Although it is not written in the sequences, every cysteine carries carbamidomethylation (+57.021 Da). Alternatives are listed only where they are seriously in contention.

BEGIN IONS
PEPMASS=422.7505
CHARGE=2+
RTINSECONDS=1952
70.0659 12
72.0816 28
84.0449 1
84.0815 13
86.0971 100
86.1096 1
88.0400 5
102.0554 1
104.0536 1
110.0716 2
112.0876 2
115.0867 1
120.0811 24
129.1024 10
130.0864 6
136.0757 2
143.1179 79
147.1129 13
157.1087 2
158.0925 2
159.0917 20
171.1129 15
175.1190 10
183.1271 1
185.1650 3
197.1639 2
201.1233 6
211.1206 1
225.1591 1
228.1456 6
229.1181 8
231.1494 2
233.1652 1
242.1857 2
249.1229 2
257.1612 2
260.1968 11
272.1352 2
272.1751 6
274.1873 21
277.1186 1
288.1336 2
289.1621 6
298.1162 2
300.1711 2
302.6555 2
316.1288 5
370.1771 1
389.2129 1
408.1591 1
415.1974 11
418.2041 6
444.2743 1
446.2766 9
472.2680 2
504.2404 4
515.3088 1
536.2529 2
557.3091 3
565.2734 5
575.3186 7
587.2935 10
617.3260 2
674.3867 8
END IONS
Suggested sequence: GLVEWIK
Reliability: confident
Theoretical neutral mass: 843.4854 Da | Precursor error: +1.2 ppm | Observed mass: 843.486 Da | Order not fixed by the main ion series: G1-L2
Explained peaks:
ion	m/z
y1	147.11
y2	260.20
y3	446.28
y4	575.32
y5	674.39
b2	171.11
y1-H2O	129.10
y1-NH3	130.09
y4-H2O	557.31
a2	143.12
a3	242.19
internal VE-CO	201.12
internal VE	229.12
internal WI-CO	272.18
internal EW-CO	288.13
internal EW-H2O	298.12
internal WI	300.17
internal EW	316.13
internal VEW	415.20
Imm-V	72.08
Imm-E-H2O	84.04
Imm-K-NH3	84.08
Imm-L/I	86.10
Imm-E	102.06
Imm-W	159.09

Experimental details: The sample under study is from Echinococcus multilocularis. Experimental condition: material: metacestode vesicle tissue; method: nanoLC C18, Q Exactive, data-dependent label-free. For digestion, trypsin was used. Fragmented by HCD.